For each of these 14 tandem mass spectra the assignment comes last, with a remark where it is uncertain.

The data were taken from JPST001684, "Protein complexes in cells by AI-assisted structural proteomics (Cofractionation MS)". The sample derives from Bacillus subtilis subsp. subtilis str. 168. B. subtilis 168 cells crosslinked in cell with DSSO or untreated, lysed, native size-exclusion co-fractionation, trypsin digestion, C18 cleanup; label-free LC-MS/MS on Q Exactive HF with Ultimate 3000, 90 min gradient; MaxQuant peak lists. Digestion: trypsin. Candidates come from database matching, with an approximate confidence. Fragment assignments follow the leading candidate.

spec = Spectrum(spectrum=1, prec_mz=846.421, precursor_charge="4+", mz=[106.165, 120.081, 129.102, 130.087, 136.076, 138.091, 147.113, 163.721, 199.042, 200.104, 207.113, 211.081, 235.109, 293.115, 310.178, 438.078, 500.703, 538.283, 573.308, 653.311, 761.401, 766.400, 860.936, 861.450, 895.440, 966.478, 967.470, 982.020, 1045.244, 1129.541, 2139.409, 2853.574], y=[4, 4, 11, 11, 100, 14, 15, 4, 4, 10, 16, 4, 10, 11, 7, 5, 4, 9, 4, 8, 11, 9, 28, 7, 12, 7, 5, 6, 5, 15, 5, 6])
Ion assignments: y1 +K (147.11) | y2 +Y (310.18) | y4 +DL (538.28) | y5 +D (653.31) | y6 +L (766.40) | y7 +E (895.44) | y8 +A (966.48) | y9 +Y (1129.54) | b14^2 (761.40) | b16^2 +AQ (860.94) | y1-H2O (129.10) | y1-NH3 (130.09) | internal-AQ (200.10) | internal-AY-CO (207.11) | internal-AY (235.11) | internal-YE (293.12) | imm Y (136.08)
Proposed peptide: KLDQMVTGQHQGVVAQVAAYEYAELDDLYK
Estimated probability: 90%
Other candidates: n/a
Calculated monoisotopic mass: 3381.6551 Da
Backbone bonds with an ion: 10 of 29
Protein: Putative TrmH family tRNA/rRNA methyltransferase YacO (yacO, Q06753)
Organism: Bacillus subtilis

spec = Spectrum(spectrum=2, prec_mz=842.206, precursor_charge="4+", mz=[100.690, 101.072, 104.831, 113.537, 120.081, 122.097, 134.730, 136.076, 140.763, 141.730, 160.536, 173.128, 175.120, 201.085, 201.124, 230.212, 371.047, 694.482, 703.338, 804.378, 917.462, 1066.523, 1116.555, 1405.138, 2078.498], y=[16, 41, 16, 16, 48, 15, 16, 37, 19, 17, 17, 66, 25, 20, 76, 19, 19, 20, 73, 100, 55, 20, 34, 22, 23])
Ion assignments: y1 +R (175.12) | y6 (703.34) | y7 +T (804.38) | y8 +L (917.46) | y10 +AQ (1116.56) | b2 +EA (201.09) | internal-IS-CO (173.13) | internal-IS (201.12) | imm Q (101.07) | imm Y (136.08)
Proposed peptide: EALISHYEITVLTKPLLEQAAQLTGNDELR
Estimated probability: 60%
Other candidates: n/a

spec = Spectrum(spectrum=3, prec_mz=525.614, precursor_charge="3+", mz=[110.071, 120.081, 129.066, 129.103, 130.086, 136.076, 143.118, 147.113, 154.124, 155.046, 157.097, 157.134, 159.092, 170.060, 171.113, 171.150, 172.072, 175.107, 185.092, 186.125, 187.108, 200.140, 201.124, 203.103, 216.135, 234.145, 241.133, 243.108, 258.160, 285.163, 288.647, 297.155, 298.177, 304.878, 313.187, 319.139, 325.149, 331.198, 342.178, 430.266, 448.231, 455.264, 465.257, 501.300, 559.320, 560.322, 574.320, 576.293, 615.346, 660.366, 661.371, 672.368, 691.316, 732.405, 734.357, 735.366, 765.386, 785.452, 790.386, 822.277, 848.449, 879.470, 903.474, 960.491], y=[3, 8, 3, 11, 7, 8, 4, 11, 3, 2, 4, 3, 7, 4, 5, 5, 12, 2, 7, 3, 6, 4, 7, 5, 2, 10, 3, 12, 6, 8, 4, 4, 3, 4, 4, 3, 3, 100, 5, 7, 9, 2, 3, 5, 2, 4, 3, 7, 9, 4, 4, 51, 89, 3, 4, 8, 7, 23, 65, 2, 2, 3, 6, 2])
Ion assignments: y1 +K (147.11) | y2 +S (234.15) | y3 +P (331.20) | y4 +V (430.27) | y5 +A (501.30) | y6 +N (615.35) | y7 +G (672.37) | y8 +I (785.45) | b3 +RQY (448.23) | b4 +Q (576.29) | b4^2 (288.65) | b5 +D (691.32) | b6 +V (790.39) | b7 +I (903.47) | b8 +G (960.49) | y1-H2O (129.10) | y1-NH3 (130.09) | y2-H2O (216.14) | y3-H2O (313.19) | y3-H2O^2 (157.10) | internal-IG-CO (143.12) | internal-IG (171.11) | internal-GN (172.07) | internal-PS (185.09) | internal-GNA (243.11) | internal-GNAV (342.18) | imm Y (136.08)
Proposed peptide: RQYQDVIGNAVPSK
Estimated probability: 99%
Other candidates: n/a
Calculated monoisotopic mass: 1573.8213 Da
Backbone bonds with an ion: 11 of 13
Protein: Type II methyltransferase M1.BsuMI (ydiO, O34939)
Organism: Bacillus subtilis

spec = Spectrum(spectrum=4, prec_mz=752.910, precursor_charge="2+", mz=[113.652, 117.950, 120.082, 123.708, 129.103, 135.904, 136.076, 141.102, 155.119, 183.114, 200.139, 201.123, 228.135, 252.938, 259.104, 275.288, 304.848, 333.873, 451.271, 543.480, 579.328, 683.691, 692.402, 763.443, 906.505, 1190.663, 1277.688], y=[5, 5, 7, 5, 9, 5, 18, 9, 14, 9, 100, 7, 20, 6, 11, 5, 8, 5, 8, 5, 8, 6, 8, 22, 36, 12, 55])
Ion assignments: y3 +YLR (451.27) | y4 +Q (579.33) | y5 +I (692.40) | y6 +A (763.44) | y11 (1277.69) | b2 +NI (228.14) | a2 (200.14) | imm Y (136.08)
Proposed peptide: NITNGLEAIQYLR
Estimated probability: 90%
Other candidates: n/a
Calculated monoisotopic mass: 1503.8045 Da
Backbone bonds with an ion: 5 of 12

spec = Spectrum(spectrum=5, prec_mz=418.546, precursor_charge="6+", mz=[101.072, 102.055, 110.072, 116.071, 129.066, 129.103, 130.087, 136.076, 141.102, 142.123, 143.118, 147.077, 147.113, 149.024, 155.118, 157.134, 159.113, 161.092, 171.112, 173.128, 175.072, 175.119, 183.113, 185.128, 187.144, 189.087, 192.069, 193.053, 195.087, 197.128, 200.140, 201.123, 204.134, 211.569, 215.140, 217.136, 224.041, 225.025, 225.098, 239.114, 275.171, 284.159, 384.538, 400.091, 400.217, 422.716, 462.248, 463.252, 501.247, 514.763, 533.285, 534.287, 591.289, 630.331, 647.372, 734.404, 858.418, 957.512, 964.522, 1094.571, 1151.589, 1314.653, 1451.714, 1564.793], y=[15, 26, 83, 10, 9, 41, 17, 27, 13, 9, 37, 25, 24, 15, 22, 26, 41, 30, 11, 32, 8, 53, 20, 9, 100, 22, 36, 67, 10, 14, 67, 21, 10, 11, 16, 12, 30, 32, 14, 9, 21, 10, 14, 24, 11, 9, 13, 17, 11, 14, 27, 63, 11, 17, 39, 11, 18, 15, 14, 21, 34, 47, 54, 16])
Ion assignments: y1 +R (175.12) | y5 (630.33) | y7^2 +VD (422.72) | y8 +I (957.51) | y9 +H (1094.57) | y10 +G (1151.59) | y10^3 (384.54) | y11 +Y (1314.65) | y12 +H (1451.71) | y13 +I (1564.79) | b2 +TL (215.14) | b2-H2O (197.13) | b3-H2O (284.16) | a2 (187.14) | imm E (102.06) | imm H (110.07) | imm Y (136.08)
Proposed peptide: TLSSVESHTIHYGHIVDRPSDR
Estimated probability: 90%
Other candidates: n/a
Calculated monoisotopic mass: 2505.2360 Da
Backbone bonds with an ion: 10 of 21
Protein: tRNA modification GTPase MnmE (mnmE, P25811)
Organism: Bacillus subtilis

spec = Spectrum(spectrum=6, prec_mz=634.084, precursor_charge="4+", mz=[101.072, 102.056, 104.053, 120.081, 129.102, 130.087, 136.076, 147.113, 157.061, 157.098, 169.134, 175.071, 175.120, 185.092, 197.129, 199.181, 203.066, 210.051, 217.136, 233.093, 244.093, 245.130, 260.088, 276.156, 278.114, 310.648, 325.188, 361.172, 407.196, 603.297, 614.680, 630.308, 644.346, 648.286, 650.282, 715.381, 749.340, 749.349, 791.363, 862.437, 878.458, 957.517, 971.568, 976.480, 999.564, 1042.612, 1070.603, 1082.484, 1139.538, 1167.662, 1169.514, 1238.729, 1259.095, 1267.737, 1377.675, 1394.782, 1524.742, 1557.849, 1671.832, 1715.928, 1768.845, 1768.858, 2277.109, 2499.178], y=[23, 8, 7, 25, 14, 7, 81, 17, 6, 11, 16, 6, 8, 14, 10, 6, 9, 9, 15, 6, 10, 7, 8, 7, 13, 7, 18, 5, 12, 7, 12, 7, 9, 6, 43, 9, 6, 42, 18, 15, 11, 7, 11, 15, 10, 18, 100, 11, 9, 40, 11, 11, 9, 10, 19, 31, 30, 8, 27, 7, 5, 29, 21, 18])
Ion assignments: y1 +K (147.11) | y2 +E (276.16) | y3 +M (407.20) | y5 +NE (650.28) | y6 +V (749.35) | y7 +L (862.44) | y8 +N (976.48) | y9 +Y (1139.54) | b2 +ML (245.13) | b8 (999.56) | b9 +A (1070.60) | b10 +P (1167.66) | b12 +VQ (1394.78) | b13 +Y (1557.85) | y1-H2O (129.10) | y1-NH3 (130.09) | a2 (217.14) | a8 (971.57) | a9 (1042.61) | internal-PV-CO (169.13) | internal-PV (197.13) | internal-NE (244.09) | internal-YN (278.11) | internal-PVQ (325.19) | internal-PVQYNL (715.38) | imm Q (101.07) | imm E (102.06) | imm M (104.05) | imm Y (136.08)
Proposed peptide: MLKREDLIAPVQYNLVNEMEK
Estimated probability: 99%
Other candidates: n/a
Calculated monoisotopic mass: 2532.3080 Da
Backbone bonds with an ion: 12 of 20
Protein: Uncharacterized acyl--CoA ligase YtcI (ytcI, C0SPB0)
Organism: Bacillus subtilis

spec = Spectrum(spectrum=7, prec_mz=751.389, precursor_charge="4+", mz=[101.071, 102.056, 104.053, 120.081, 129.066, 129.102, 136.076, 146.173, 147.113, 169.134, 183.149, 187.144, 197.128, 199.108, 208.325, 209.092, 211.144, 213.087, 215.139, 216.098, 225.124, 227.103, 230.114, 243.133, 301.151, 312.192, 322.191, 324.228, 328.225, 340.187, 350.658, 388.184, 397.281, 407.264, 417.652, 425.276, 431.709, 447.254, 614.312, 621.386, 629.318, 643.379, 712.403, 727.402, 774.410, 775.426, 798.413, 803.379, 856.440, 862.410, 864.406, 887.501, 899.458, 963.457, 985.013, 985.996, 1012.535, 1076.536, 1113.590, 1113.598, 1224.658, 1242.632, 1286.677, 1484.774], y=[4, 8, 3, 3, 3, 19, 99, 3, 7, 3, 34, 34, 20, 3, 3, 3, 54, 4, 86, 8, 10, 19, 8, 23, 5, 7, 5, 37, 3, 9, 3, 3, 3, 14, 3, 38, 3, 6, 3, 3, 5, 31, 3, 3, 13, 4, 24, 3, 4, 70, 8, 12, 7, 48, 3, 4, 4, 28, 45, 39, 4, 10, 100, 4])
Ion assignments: y1 +K (147.11) | y4 +KGD (447.25) | y6 +PV (643.38) | y6^2 (322.19) | y7 +M (774.41) | y8 +I (887.50) | y10 +PE (1113.60) | y11 +E (1242.63) | y13 +EI (1484.77) | y17^2 (985.01) | b2 +EL (243.13) | y1-H2O (129.10) | y3-H2O (301.15) | y14-H2O^2 (798.41) | b2-H2O (225.12) | b3-H2O (388.18) | a1 (102.06) | a2 (215.14) | internal-IEP (340.19) | imm Q (101.07) | imm M (104.05) | imm Y (136.08)
Proposed peptide: ELYSQTQAILNKEEIEPEIMPVKGDK
Estimated probability: 90%
Other candidates: n/a
Calculated monoisotopic mass: 3001.5318 Da
Backbone bonds with an ion: 10 of 25
Protein: Aspartate-semialdehyde dehydrogenase (asd, Q04797)
Organism: Bacillus subtilis

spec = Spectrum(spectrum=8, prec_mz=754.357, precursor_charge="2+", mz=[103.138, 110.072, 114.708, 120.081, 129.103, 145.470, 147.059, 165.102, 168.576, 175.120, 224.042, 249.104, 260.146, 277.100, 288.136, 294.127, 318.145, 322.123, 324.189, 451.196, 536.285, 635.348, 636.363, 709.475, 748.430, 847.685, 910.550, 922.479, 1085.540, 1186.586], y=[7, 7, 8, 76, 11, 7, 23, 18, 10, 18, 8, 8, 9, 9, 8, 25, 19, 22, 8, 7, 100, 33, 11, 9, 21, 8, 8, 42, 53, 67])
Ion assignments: y1 +R (175.12) | y4 +PYT (536.29) | y5 +V (635.35) | y6 +I (748.43) | y7 +C[+71.0371] (922.48) | y8 +Y (1085.54) | y9 +T (1186.59) | b2 +FC[+71.0371] (322.12) | a2 (294.13) | internal-C[+71.0371]I (288.14) | internal-YC[+71.0371]I (451.20) | imm F (120.08)
Proposed peptide: FC[+71.0371]TYC[+71.0371]IVPYTR
Estimated probability: 90%
Other candidates: n/a
Protein: tRNA-2-methylthio-N(6)-dimethylallyladenosine synthase (miaB, O31778)
Organism: Bacillus subtilis

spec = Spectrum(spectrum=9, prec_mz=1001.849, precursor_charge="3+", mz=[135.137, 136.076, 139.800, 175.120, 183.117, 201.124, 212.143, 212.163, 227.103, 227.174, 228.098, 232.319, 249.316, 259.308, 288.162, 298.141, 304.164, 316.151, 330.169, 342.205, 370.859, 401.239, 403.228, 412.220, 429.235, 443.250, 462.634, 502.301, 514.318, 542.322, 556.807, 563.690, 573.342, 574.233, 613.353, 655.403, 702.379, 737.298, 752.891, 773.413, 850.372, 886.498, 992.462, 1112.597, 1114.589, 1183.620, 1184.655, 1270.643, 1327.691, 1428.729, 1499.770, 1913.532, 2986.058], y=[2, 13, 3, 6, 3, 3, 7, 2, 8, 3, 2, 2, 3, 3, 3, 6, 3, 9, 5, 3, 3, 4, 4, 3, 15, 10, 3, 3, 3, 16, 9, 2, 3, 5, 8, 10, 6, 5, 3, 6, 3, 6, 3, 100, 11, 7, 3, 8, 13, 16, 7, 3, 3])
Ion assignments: y1 +R (175.12) | y2 +E (304.16) | y3 +V (403.23) | y4 +V (502.30) | y5 +A (573.34) | y6 +E (702.38) | y7 +A (773.41) | y8 +L (886.50) | y10 +PE (1112.60) | y10^2 (556.81) | y11 +A (1183.62) | y12 +S (1270.64) | y13 +G (1327.69) | y14 +T (1428.73) | y15 +A (1499.77) | b2 +VT (201.12) | b3 +D (316.15) | b4 +L (429.24) | b5 +L (542.32) | b6 +I (655.40) | b3-H2O (298.14) | a4 (401.24) | internal-PE (227.10) | internal-LL (227.17) | internal-TDL (330.17) | internal-DLL (342.21) | internal-TDLL (443.25) | imm Y (136.08)
Proposed peptide: VTDLLIAC[+71.0371]AEQYLATGSAPELAEAVVER
Estimated probability: 90%
Other candidates: n/a
Protein: Aspartokinase 3 (yclM, P94417)
Organism: Bacillus subtilis

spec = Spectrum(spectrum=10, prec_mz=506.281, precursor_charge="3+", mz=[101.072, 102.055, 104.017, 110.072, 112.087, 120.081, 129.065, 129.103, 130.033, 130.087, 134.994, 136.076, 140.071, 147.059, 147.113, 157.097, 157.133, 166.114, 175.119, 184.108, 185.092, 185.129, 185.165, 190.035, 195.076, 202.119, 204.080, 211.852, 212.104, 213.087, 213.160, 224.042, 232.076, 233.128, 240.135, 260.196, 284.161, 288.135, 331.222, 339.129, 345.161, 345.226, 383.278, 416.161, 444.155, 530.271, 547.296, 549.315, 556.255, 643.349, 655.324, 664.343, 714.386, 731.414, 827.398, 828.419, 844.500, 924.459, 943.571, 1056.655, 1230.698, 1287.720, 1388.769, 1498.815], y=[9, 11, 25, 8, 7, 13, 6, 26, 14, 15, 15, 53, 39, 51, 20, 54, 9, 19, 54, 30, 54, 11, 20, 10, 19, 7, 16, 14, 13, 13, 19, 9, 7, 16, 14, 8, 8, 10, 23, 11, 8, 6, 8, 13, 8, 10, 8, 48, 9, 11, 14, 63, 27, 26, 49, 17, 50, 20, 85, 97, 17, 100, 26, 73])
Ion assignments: y1 +R (175.12) | y2 +R (331.22) | y2^2 (166.11) | y4 +SE (547.30) | y6 +AI (731.41) | y7 +I (844.50) | y8 +V (943.57) | y9 +L (1056.66) | y10 +C[+71.0371] (1230.70) | y11 +G (1287.72) | y12 +T (1388.77) | y4-NH3 (530.27) | y5-NH3 (643.35) | y6-NH3 (714.39) | b2-H2O (212.10) | b2-NH3 (213.09) | b4-NH3 (444.16) | b5-H2O (556.26) | b6-H2O (655.32) | a1 (101.07) | a2 (202.12) | internal-GC[+71.0371]L (345.16) | imm E (102.06) | imm R-NH3 (112.09)
Proposed peptide: QTGC[+71.0371]LVIAISERR
Estimated probability: 90%
Other candidates: n/a
Protein: DNA integrity scanning protein DisA (disA, P37573)
Organism: Bacillus subtilis

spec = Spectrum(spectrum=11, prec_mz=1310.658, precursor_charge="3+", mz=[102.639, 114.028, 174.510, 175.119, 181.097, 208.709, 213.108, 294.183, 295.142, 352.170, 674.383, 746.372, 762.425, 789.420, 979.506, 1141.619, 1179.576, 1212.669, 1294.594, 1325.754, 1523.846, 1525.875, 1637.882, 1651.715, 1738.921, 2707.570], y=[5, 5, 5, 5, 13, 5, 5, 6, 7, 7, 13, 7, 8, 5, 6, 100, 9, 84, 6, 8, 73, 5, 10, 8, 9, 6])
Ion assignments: y1 +R (175.12) | y6 (674.38) | y7 +D (789.42) | y11 (1141.62) | y12 +A (1212.67) | y13 +I (1325.75) | y15 +PT (1523.85) | y15^2 (762.43) | y16 +N (1637.88) | y17 +T (1738.92) | b2 +FF (295.14) | b3 +G (352.17) | b9 (979.51) | b11 +EA (1179.58) | b12 +D (1294.59)
Proposed peptide: FFGIGESQLEADLEDIIDAQTNPTIAPLAADGEVTLR
Estimated probability: 90%
Other candidates: n/a
Calculated monoisotopic mass: 3928.9582 Da
Backbone bonds with an ion: 14 of 36
Protein: Putative competence-damage inducible protein (cinA, P46323)
Organism: Bacillus subtilis

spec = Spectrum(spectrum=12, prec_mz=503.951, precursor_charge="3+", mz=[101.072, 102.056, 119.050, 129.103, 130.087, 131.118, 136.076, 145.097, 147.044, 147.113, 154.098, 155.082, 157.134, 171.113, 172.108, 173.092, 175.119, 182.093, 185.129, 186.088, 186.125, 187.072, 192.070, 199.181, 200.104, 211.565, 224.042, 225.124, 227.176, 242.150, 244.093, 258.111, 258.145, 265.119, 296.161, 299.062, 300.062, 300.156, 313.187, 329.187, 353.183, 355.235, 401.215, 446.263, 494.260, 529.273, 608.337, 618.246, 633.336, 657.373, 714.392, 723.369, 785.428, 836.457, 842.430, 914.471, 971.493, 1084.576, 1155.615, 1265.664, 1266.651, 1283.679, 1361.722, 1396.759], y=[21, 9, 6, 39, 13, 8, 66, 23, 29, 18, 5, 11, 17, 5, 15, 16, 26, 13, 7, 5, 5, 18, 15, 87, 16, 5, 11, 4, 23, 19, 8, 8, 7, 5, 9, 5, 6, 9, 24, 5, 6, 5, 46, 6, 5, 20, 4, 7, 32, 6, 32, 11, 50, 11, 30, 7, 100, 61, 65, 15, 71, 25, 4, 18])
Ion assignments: y1 +R (175.12) | y3 +PE (401.22) | y4 +Q (529.27) | y5 +K (657.37) | y5^2 (329.19) | y6 +G (714.39) | y7 +A (785.43) | y8 +E (914.47) | y9 +G (971.49) | y10 +L (1084.58) | y11 +A (1155.62) | y12 +Q (1283.68) | y13 +L (1396.76) | b2 +IL (227.18) | b3 +Q (355.24) | y12-H2O (1265.66) | y12-NH3 (1266.65) | y12-H2O^2 (633.34) | b9-NH3 (836.46) | a2 (199.18) | internal-AL-CO (157.13) | internal-LG (171.11) | internal-QA-CO (172.11) | internal-AL (185.13) | internal-GK (186.13) | internal-GE (187.07) | internal-QA (200.10) | internal-LQ (242.15) | internal-GEA (258.11) | internal-LGE (300.16) | internal-LQA (313.19) | imm Q (101.07) | imm E (102.06)
Proposed peptide: ILQALGEAGKQPER
Estimated probability: 99%
Other candidates: n/a
Calculated monoisotopic mass: 1508.8311 Da
Backbone bonds with an ion: 12 of 13
Protein: DNA polymerase/3'-5' exonuclease PolX (polX, P94544)
Organism: Bacillus subtilis

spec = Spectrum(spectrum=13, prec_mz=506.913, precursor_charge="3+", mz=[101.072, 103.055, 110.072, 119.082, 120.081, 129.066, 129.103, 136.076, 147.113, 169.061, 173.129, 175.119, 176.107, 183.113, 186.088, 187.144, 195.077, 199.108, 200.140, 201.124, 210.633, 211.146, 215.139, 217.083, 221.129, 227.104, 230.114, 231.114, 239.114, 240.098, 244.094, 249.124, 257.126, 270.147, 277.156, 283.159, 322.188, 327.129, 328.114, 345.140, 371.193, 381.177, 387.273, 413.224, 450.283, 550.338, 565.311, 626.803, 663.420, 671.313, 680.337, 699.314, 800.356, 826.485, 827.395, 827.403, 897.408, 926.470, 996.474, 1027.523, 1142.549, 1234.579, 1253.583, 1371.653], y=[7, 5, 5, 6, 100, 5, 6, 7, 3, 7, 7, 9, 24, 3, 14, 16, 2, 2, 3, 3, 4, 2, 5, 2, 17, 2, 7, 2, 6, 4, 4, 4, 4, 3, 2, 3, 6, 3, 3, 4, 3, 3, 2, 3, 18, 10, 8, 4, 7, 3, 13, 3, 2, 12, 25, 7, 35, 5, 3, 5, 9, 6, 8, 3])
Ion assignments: y1 +K (147.11) | y3 +FR (450.28) | y4 +D (565.31) | y4^2 (283.16) | y5 +D (680.34) | y6 +F (827.40) | y7 +V (926.47) | y8 +T (1027.52) | y9 +D (1142.55) | y11 +TQ (1371.65) | b2 +FT (249.12) | y1-H2O (129.10) | y10-NH3 (1253.58) | y10-H2O^2 (626.80) | b2-H2O (231.11) | a2 (221.13) | internal-TV-CO (173.13) | internal-TV-H2O (183.11) | internal-TV (201.12) | internal-DT (217.08) | internal-TQ (230.11) | internal-QD (244.09) | internal-TQD-H2O (327.13) | internal-TQD (345.14) | imm Q (101.07) | imm F (120.08)
Proposed peptide: FTQDTVFDDFRK
Estimated probability: 99%
Other candidates: n/a
Calculated monoisotopic mass: 1517.7151 Da
Backbone bonds with an ion: 10 of 11
Protein: Uncharacterized oxidoreductase YccK (yccK, P46905)
Organism: Bacillus subtilis

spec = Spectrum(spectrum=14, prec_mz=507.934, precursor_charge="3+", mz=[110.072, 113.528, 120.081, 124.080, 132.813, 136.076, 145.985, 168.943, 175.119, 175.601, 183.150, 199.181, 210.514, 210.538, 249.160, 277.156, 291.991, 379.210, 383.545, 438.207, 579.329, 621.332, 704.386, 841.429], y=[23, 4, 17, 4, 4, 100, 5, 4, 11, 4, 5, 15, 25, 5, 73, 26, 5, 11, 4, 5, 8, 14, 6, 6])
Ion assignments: y1 +R (175.12) | y3 +GF (379.21) | y5 +LE (621.33) | b2 +LY (277.16) | y7-CH4SO (841.43) | a2 (249.16) | imm H (110.07) | imm F (120.08) | imm Y (136.08)
Proposed peptide: LYILNHM[Oxidation]LEGFR
Estimated probability: 90%
Other candidates: n/a
Calculated monoisotopic mass: 1520.7810 Da
Backbone bonds with an ion: 4 of 11
Protein: Oligopeptidase PepF (pepF, O31605)
Organism: Bacillus subtilis